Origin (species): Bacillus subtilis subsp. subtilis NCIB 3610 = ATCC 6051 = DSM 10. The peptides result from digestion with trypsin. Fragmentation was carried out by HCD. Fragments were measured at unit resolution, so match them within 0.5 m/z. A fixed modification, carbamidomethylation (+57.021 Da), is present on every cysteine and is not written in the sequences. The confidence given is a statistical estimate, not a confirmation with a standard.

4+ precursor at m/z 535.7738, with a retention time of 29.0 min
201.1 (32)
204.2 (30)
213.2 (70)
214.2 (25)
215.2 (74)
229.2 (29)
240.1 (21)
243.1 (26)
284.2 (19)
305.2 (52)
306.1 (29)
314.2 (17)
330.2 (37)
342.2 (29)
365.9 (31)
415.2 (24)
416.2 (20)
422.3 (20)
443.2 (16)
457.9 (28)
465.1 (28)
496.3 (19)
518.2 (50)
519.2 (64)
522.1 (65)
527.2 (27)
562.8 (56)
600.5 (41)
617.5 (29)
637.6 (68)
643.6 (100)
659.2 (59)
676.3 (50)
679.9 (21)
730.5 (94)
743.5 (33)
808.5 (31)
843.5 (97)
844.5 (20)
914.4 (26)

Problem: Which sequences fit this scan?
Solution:
  LVEIAEKEDAQAIAHGCTGK (99%)

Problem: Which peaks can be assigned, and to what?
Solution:
204.2	y_2
213.2	b_2
305.2	y_3
314.2	a_3
330.2	y_6^2+
342.2	b_3
422.3	y_8^2+
457.9	y_9^2+
465.1	y_4
496.3	y_14^3+
522.1	y_5
562.8	y_16^3+
600.5	y_17^3+
643.6	y_18^3+
659.2	y_6
730.5	y_7
743.5	y_14^2+
843.5	y_8 or y_16^2+
914.4	y_9

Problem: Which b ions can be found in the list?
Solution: b2 and b3.

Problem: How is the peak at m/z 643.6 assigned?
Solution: m/z 643.6 represents y_18^3+, namely the last 18 residues (EIAEKEDAQAIAHGCTGK), charge 3+.

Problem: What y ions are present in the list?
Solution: y2, y3, y4, y5, y6, y7, y8, y9, y14, y16, y17 and y18.

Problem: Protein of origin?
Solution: Argininosuccinate synthase (argG, O34347), residues 102 to 121.